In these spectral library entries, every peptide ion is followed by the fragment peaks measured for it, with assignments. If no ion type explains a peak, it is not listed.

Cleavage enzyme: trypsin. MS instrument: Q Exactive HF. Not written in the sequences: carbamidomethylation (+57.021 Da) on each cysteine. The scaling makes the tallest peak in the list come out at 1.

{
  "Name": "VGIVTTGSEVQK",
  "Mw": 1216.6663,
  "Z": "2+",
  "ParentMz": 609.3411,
  "mz": [84.045, 84.081, 86.097, 101.071, 102.055, 129.102, 130.086, 147.113, 157.097, 258.145, 270.182, 275.170, 647.335, 748.380, 849.431, 948.501],
  "RelativeIntensity": [0.08, 0.24, 1.00, 0.08, 0.07, 0.47, 0.20, 0.37, 0.06, 0.13, 0.14, 0.08, 0.08, 0.09, 0.19, 0.07],
  "label": ["imm. E-H2O", "imm. K-NH3", "imm. L/I", "imm. Q", "imm. E", "a2", "y1-NH3", "y1", "b2", "y2-NH3", "b3", "y2", "y6", "y7", "y8", "y9"]
}
Est. probability: 0.99

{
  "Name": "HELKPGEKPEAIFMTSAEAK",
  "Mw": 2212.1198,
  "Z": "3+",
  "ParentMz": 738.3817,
  "mz": [155.081, 199.108, 200.139, 218.150, 227.102, 239.113, 249.098, 267.108, 284.124, 298.139, 315.166, 329.182, 347.192, 362.183, 380.194, 411.221, 412.219, 418.228, 460.255, 505.263, 508.287, 600.310, 606.309, 608.819, 638.314, 647.819, 665.361, 791.403, 853.425, 884.416, 902.477, 917.467, 919.499, 997.501, 1068.536, 1197.574, 1198.618, 1294.634],
  "RelativeIntensity": [0.06, 0.13, 0.07, 0.36, 0.21, 0.38, 0.26, 1.00, 0.25, 0.31, 0.06, 0.11, 0.09, 0.41, 0.23, 0.08, 0.40, 0.09, 0.19, 0.13, 0.18, 0.09, 0.22, 0.10, 0.06, 0.06, 0.12, 0.13, 0.24, 0.46, 0.08, 0.07, 0.13, 0.16, 0.21, 0.09, 0.14, 0.39],
  "label": ["internal PG", "internal PE-CO", "y2-H2O", "y2", "internal PE", "a2", "b2-H2O", "b2", "internal PGE", "internal PEA", "internal GEK", "y3-H2O", "y3", "b3-H2O", "b3", "internal PEAI", "internal KPGE", "y4", "b8^2", "y5", "b4", "b11-NH3^2", "y6", "b11^2", "internal PGEKPE", "y12^2", "b12^2", "b7", "y16^2", "y8", "b8-NH3", "y17^2", "b8", "y9", "y10", "y11", "b11-H2O", "y12"]
}
Est. probability: 0.99

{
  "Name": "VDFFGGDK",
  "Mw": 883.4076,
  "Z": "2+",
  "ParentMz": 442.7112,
  "mz": [72.081, 84.081, 120.081, 129.102, 130.086, 147.112, 187.107, 215.102, 262.143, 319.161, 376.181, 523.249, 670.317, 785.339],
  "RelativeIntensity": [1.00, 0.15, 0.46, 0.21, 0.11, 0.19, 0.12, 0.07, 0.04, 0.05, 0.17, 0.09, 0.05, 0.03],
  "label": ["imm. V", "imm. K-NH3", "imm. F", "y1-H2O", "y1-NH3", "y1", "a2", "b2", "y2", "y3", "y4", "y5", "y6", "y7"]
}
Est. probability: 0.99

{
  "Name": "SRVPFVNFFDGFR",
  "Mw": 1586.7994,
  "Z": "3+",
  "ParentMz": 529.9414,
  "mz": [120.081, 175.118, 211.627, 379.208, 494.232, 559.337, 587.328, 641.303, 686.396, 800.441],
  "RelativeIntensity": [1.00, 0.21, 0.09, 0.67, 0.42, 0.12, 0.45, 0.15, 0.18, 0.13],
  "label": ["imm. F", "y1", "b4-H2O^2", "y3", "y4", "a5", "b5", "y5", "b6", "b7"]
}
Est. probability: 0.99

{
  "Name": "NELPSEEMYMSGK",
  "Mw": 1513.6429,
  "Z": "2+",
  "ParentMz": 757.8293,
  "mz": [129.102, 130.086, 136.076, 147.113, 157.097, 185.092, 204.134, 216.098, 226.082, 227.065, 244.092, 291.167, 296.123, 314.133, 339.165, 340.149, 357.177, 422.206, 443.175, 574.214, 579.741, 585.268, 716.312, 737.276, 974.395, 1061.426, 1140.464, 1158.476, 1271.556],
  "RelativeIntensity": [0.27, 0.09, 0.22, 0.20, 0.05, 0.09, 0.08, 0.57, 0.27, 0.06, 1.00, 0.17, 0.06, 0.07, 0.10, 0.12, 0.44, 0.15, 0.16, 0.12, 0.16, 0.18, 0.13, 0.11, 0.06, 0.15, 0.05, 0.55, 0.05],
  "label": ["y1-H2O", "y1-NH3", "imm. Y", "y1", "internal PS-CO", "internal PS", "y2", "a2", "b2-H2O", "b2-NH3", "b2", "y3", "internal PSE-H2O", "internal PSE", "b3-H2O", "b3-NH3", "b3", "y4", "internal PSEE", "internal PSEEM", "y10^2", "y5", "y6", "internal PSEEMY", "y8", "y9", "y10-H2O", "y10", "y11"]
}
Est. probability: 0.99

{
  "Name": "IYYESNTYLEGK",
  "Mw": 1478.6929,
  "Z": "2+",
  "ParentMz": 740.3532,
  "mz": [102.055, 129.102, 130.086, 136.076, 147.113, 186.123, 187.107, 204.134, 216.097, 249.159, 265.118, 277.155, 293.112, 299.139, 315.166, 327.132, 333.177, 440.215, 446.261, 609.319, 710.368, 824.400, 911.449, 1022.471, 1040.486, 1203.560],
  "RelativeIntensity": [0.03, 0.20, 0.08, 1.00, 0.13, 0.03, 0.03, 0.12, 0.03, 0.60, 0.10, 0.24, 0.07, 0.10, 0.07, 0.04, 0.07, 0.03, 0.11, 0.04, 0.04, 0.04, 0.10, 0.03, 0.07, 0.10],
  "label": ["imm. E", "y1-H2O", "y1-NH3", "imm. Y", "y1", "y2-H2O", "y2-NH3", "y2", "internal NT", "a2", "internal TY", "b2", "internal YE", "internal YY-CO", "y3-H2O", "internal YY", "y3", "b3", "y4", "y5", "y6", "y7", "y8", "y9-H2O", "y9", "y10"]
}
Est. probability: 0.99